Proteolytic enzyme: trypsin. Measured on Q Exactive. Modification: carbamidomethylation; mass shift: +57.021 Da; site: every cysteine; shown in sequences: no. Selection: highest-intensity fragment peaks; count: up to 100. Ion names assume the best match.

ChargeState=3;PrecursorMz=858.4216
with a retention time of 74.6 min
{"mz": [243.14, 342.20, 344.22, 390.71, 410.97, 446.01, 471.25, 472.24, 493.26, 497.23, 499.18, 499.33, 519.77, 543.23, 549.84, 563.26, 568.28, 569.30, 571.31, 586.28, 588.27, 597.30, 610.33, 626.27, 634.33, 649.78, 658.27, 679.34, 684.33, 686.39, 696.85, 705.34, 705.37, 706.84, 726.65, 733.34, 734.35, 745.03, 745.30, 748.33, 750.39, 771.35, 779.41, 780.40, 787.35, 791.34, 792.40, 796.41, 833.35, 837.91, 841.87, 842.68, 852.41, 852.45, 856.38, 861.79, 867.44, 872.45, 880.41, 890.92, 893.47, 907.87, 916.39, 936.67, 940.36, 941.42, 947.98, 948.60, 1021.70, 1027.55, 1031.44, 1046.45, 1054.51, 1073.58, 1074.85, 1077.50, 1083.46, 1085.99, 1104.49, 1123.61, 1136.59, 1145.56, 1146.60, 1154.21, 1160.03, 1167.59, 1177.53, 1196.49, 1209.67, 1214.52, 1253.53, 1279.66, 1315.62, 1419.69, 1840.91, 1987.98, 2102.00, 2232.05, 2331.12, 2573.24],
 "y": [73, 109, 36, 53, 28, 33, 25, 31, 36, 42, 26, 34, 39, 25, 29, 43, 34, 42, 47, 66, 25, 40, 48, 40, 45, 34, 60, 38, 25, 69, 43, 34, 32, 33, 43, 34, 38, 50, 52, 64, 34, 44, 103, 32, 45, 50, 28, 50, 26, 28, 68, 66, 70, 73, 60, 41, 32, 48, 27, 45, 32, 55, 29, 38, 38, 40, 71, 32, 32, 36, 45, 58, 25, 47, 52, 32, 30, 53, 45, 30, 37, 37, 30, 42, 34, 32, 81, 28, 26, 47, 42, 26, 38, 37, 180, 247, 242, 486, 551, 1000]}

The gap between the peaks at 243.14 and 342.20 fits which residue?
Peak-to-peak difference 99.06; matches valine (V), residue mass 99.07.

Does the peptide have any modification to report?
The answer is yes: deamidation on N17.

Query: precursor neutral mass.
2572.243 Da [(m/z − 1.00728) × 3].

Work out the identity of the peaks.
2573.24: precursor
2331.12: y20
2232.05: y19
1987.98: y17
1840.91: y16
342.20: b3
243.14: b2
852.41: precursor-H2O+++
586.28: b5
856.38: y7
872.45: y15++
1214.52: y10
569.30: y4
705.34: a6
733.34: b6
706.84: y12++
684.33: y5
471.25: b4

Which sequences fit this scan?
#1 IEVEDFPAFIVVDDKGN[Deamidated]DFFQK [95%]